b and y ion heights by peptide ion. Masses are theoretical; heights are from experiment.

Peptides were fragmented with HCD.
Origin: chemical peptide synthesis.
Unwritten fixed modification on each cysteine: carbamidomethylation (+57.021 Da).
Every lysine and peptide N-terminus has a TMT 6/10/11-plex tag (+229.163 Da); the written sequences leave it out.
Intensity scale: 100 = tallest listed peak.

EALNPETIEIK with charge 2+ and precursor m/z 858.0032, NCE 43
• 359.213, 100 = b1
• 376.276, 45 = y1
• 430.250, 94 = b2
• 489.360, 23 = y2
• 543.334, 35 = b3
• 618.402, 14 = y3
• 657.377, 36 = b4
• 731.486, 5 = y4
• 754.430, 2 = b5
• 832.534, 4 = y5
• 883.472, 4 = b6
• 961.577, 1 = y6
• 984.520, 2 = b7
• 1058.630, 5 = y7

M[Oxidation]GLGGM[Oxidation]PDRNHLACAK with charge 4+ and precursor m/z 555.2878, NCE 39
• 304.175, 15 = y3(2+)
• 339.694, 3 = y4(2+)
• 376.276, 60 = y1
• 377.206, 4 = b1
• 396.236, 1 = y5(2+)
• 400.227, 2 = y8(3+)
• 434.227, 15 = b2
• 447.313, 72 = y2
• 464.765, 1 = y6(2+)
• 470.921, 5 = y10(3+)
• 476.562, 12 = b11(3+)
• 514.257, 3 = b12(3+)
• 537.936, 3 = b13(3+)
• 547.311, 6 = b3
• 588.789, 3 = b9(2+)
• 599.837, 11 = y8(2+)
• 604.333, 5 = b4
• 607.344, 100 = y3
• 645.810, 29 = b10(2+)
• 657.351, 6 = y9(2+)
• 661.354, 37 = b5
• 678.381, 99 = y4
• 705.877, 38 = y10(2+)
• 714.340, 54 = b11(2+)
• 770.882, 3 = b12(2+)
• 791.465, 5 = y5
• 806.400, 3 = b13(2+)
• 808.389, 3 = b6
• 836.416, 1 = y13(2+)

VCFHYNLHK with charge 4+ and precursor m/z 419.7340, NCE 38
• 257.171, 30 = y2(2+)
• 313.713, 4 = y3(2+)
• 329.239, 30 = b1
• 370.734, 3 = y4(2+)
• 376.276, 100 = y1
• 387.202, 47 = b4(2+)
• 452.266, 8 = y5(2+)
• 468.734, 12 = b5(2+)
• 489.269, 43 = b2
• 513.335, 38 = y2
• 520.796, 3 = y6(2+)
• 525.755, 36 = b6(2+)
• 626.419, 4 = y3
• 636.338, 37 = b3
• 674.345, 2 = y8(2+)
• 740.462, 6 = y4
• 773.397, 16 = b4
• 903.525, 3 = y5

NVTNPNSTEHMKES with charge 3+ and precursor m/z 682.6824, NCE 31
• 430.729, 71 = y5(2+)
• 443.282, 18 = b2
• 495.250, 12 = y6(2+)
• 544.329, 16 = b3
• 545.774, 21 = y7(2+)
• 589.290, 15 = y8(2+)
• 592.350, 58 = y3
• 658.372, 100 = b4
• 662.328, 69 = b10(2+)
• 694.838, 38 = y10(2+)
• 723.391, 78 = y4
• 727.848, 17 = b11(2+)
• 860.450, 55 = y5
• 989.492, 17 = y6
• 1090.540, 10 = y7
• 1186.590, 24 = b9

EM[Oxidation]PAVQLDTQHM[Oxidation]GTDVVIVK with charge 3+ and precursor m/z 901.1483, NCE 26
• 376.276, 9 = y1
• 588.428, 18 = y3
• 672.381, 18 = y10(2+)
• 687.497, 9 = y4
• 748.374, 18 = b11(2+)
• 786.565, 9 = y5
• 821.892, 18 = b12(2+)
• 900.990, 100 = y14(2+)
• 1059.661, 9 = y8

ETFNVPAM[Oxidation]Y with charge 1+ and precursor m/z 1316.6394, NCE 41
• 182.081, 2 = y1
• 329.117, 5 = y2
• 359.213, 61 = b1
• 460.260, 73 = b2
• 497.206, 2 = y4
• 607.329, 59 = b3
• 721.372, 100 = b4
• 820.440, 8 = b5

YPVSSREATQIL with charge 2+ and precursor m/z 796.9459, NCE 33
• 132.102, 8 = y1
• 245.186, 4 = y2
• 393.234, 100 = b1
• 460.264, 4 = b6(2+)
• 490.286, 2 = b2
• 524.785, 5 = b7(2+)
• 560.303, 3 = b8(2+)
• 589.355, 7 = b3
• 600.833, 1 = y11(2+)
• 610.827, 4 = b9(2+)
• 674.372, 2 = y6
• 674.857, 38 = b10(2+)
• 676.387, 4 = b4
• 731.399, 55 = b11(2+)
• 763.419, 3 = b5
• 917.505, 2 = y8
• 1004.537, 3 = y9
• 1103.605, 3 = y10
• 1200.658, 61 = y11
• 1220.647, 1 = b9
• 1348.706, 1 = b10